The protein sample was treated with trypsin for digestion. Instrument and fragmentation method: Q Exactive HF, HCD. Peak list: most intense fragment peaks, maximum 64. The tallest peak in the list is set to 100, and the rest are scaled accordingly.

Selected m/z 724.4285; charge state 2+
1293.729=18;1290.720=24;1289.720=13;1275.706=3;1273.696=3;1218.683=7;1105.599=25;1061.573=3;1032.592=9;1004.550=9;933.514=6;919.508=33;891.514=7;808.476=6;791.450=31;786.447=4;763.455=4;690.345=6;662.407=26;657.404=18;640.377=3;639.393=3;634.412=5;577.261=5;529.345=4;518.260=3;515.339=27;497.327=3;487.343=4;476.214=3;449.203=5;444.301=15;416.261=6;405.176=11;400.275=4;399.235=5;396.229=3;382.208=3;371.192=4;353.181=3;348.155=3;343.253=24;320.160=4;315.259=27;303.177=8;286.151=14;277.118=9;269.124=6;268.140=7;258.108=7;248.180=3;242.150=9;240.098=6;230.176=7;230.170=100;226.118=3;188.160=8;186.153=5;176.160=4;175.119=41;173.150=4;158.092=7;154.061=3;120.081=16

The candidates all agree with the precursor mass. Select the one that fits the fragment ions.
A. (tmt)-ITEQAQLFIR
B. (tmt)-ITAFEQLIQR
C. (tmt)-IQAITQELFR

B, sequence (tmt)-ITAFEQLIQR. Match counts for b and y ions: 5 for A, 16 for B and 3 for C.

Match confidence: 99%
Interpreted peaks:
imm(F): 120.08
y1-NH3: 158.09
y1: 175.12
whole tag: 230.17
internal EQ-H2O: 240.10
internal QL: 242.15
internal EQ: 258.11
internal FE: 277.12
y2-NH3: 286.15
y2: 303.18
a1: 315.26
internal TAF: 320.16
b1: 343.25
internal AFE: 348.16
internal EQL-H2O: 353.18
internal EQL: 371.19
y3-NH3: 399.24
internal FEQ: 405.18
y3: 416.26
b2: 444.30
internal TAFE: 449.20
internal AFEQ: 476.21
a3: 487.34
b3-H2O: 497.33
b3: 515.34
internal FEQL: 518.26
y4: 529.35
a4: 634.41
y5-NH3: 640.38
y5: 657.40
b4: 662.41
a5: 763.46
y6: 786.45
b5: 791.45
a6: 891.51
b6: 919.51
y7: 933.51
y8: 1004.55
b7: 1032.59
y9: 1105.60